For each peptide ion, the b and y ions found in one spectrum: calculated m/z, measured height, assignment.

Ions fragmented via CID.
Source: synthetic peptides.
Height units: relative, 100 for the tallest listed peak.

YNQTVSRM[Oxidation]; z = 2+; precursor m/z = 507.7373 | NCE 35
166.053 10 y1
278.114 42 b2
322.154 14 y2
369.184 11 y6^2
406.172 22 b3
409.186 100 y3
425.214 5 b7^2
426.206 12 y7^2
606.288 26 b5
609.302 68 y5
693.320 3 b6
737.361 80 y6
849.421 25 b7
851.404 3 y7

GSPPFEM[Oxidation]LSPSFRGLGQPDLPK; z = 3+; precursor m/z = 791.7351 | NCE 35
706.388 31 y13^2
749.904 15 y14^2
879.964 15 y16^2
944.485 15 y17^2
1066.546 100 y19^2
1115.072 15 y20^2

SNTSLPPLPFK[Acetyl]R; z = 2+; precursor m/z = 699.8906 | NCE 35
303.130 2 b3
448.771 27 y7^2
503.246 19 b5
589.346 15 y4
599.353 1 y10^2
600.299 1 b6
799.482 4 y6
810.436 10 b8
896.535 100 y7
1009.619 3 y8
1096.651 1 y9
1224.662 2 b11

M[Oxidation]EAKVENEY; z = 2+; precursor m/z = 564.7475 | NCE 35
182.081 12 y1
277.085 9 b2
311.124 3 y2
348.122 10 b3
409.689 3 b7^2
425.167 10 y3
474.211 100 b8^2
476.217 5 b4
554.209 2 y4
575.286 5 b5
653.278 5 y5
704.328 17 b6
781.373 10 y6
818.371 13 b7
852.410 17 y7
947.414 27 b8
981.452 1 y8

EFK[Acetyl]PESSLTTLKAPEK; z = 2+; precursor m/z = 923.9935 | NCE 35
276.155 1 y2
373.208 13 y3
444.245 14 y4
447.224 23 b3
572.340 9 y5
685.424 4 y6
700.885 28 y13^2
786.472 35 y7
847.383 1 b7
859.472 10 y15^2
887.520 11 y8
960.467 2 b8
1000.604 5 y9
1061.515 1 b9
1087.636 8 y10
1162.563 1 b10
1174.668 12 y11
1275.647 3 b11
1303.710 2 y12
1400.763 100 y13
1403.742 3 b12
1474.779 13 b13
1570.869 1 y14
1700.874 2 b15

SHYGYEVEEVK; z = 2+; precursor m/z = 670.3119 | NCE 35
225.098 30 b2
246.181 6 y2
375.224 2 y3
388.162 27 b3
445.183 4 b4
504.266 5 y4
547.725 2 b9^2
603.335 7 y5
608.246 7 b5
626.796 13 y10^2
732.377 9 y6
737.289 5 b6
836.357 5 b7
895.441 10 y7
952.462 60 y8
965.400 6 b8
1094.443 17 b9
1115.526 100 y9
1193.511 8 b10

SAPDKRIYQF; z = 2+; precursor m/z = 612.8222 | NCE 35
294.145 4 y2
371.156 3 b4
427.748 35 y6^2
457.208 4 y3
466.253 8 b8^2
485.261 3 y7^2
499.251 2 b5
530.283 25 b9^2
533.788 100 y8^2
569.306 9 y9^2
570.292 6 y4
655.352 3 b6
726.393 6 y5
768.436 6 b7
854.488 16 y6
931.500 11 b8
969.515 3 y7
1059.558 1 b9
1066.568 7 y8

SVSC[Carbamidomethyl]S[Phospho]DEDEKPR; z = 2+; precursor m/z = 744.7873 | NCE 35
272.172 47 y2
274.140 1 b3
387.193 2 y6^2
400.267 35 y3
434.170 6 b4
444.707 1 y7^2
528.206 4 y8^2
529.309 72 y4
608.221 11 y9^2
644.336 20 y5
651.737 100 y10^2
657.731 9 b11^2
701.271 17 y11^2
716.196 15 b6
773.379 21 y6
845.238 2 b7
888.406 25 y7
960.265 26 b8
1055.404 3 y8
1089.308 8 b9
1215.435 1 y9
1217.403 16 b10
1302.467 10 y10
1314.456 1 b11

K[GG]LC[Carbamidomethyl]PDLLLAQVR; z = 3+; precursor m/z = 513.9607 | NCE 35
175.119 6 y1
274.187 11 y2
293.687 21 y5^2
350.229 15 y6^2
356.229 10 b2
364.673 4 b5^2
402.246 35 y3
406.771 5 y7^2
421.215 27 b6^2
464.285 15 y8^2
473.283 100 y4
477.758 82 b7^2
534.299 73 b8^2
569.818 30 b9^2
586.367 82 y5
592.826 3 y10^2
613.313 3 b4
633.847 22 b10^2
649.368 4 y11^2
683.382 15 b11^2
699.451 23 y6
728.340 5 b5
812.535 1 y7
841.424 18 b6
954.508 14 b7

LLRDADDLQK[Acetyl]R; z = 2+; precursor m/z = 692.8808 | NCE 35
227.175 1 b2
285.174 1 b5^2
345.224 3 y2
383.277 6 b3
400.201 1 b7^2
456.743 2 b8^2
473.283 3 y3
498.303 17 b4
520.772 1 b9^2
569.341 4 b5
579.797 4 y9^2
586.367 93 y4
605.825 4 b10^2
636.339 4 y10^2
684.367 100 b6
701.394 56 y5
799.394 76 b7
816.421 6 y6
887.458 14 y7
912.479 5 b8
1002.485 17 y8
1040.537 9 b9
1210.643 8 b10